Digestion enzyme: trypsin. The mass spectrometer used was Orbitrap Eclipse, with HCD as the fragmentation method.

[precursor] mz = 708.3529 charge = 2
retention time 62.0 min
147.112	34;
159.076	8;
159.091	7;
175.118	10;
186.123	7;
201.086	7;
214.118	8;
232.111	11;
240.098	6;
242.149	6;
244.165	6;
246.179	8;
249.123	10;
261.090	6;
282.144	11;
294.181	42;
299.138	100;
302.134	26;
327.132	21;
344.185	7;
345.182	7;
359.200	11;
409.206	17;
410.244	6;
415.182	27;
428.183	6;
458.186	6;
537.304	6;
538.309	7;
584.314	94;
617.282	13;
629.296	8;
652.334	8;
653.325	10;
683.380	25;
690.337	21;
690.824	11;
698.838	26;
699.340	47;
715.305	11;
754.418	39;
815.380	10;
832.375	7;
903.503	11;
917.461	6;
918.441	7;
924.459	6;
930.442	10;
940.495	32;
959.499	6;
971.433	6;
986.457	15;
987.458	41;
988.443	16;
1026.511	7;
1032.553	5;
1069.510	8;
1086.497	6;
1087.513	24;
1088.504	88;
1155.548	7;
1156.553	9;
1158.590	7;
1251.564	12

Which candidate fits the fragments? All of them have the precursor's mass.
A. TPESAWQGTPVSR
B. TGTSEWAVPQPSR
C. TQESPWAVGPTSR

Select B (TGTSEWAVPQPSR). The matched b and y ions number 2 for A, 8 for B and 1 for C.

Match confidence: 0.90
Ions assigned: y1 = 175.118; y3 = 359.200; y5 = 584.314; y6 = 683.380; y7 = 754.418; y8 = 940.495; b2 = 159.076; b8 = 832.375; b5-H2O = 458.186; b7-H2O = 715.305; precursor-H2O++ = 699.340; immonium W = 159.091